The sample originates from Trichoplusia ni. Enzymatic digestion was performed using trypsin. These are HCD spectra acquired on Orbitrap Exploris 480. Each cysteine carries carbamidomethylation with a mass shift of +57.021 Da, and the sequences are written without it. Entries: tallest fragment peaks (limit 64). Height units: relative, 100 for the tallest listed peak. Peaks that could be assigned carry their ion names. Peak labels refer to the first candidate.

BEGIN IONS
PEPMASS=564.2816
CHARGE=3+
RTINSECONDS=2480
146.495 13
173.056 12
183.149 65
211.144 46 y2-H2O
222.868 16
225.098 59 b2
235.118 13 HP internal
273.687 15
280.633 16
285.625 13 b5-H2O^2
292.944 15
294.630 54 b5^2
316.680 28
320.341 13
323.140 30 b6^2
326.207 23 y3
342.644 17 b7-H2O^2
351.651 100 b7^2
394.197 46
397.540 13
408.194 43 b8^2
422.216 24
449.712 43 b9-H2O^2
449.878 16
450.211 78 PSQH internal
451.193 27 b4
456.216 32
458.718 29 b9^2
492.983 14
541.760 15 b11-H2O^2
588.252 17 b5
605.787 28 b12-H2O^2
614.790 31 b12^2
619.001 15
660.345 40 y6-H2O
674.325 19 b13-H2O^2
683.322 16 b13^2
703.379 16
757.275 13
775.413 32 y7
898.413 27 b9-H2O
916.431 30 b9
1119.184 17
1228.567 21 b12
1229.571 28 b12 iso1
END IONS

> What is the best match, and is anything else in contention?
HSPEHGGLTPSQHPLP
Reliability: 0.99
Competing matches: none found

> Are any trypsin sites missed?
Missed sites: 0.

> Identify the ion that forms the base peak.
At m/z 351.651: b7^2, corresponding to the first 7 residues (HSPEHGG), charge 2+.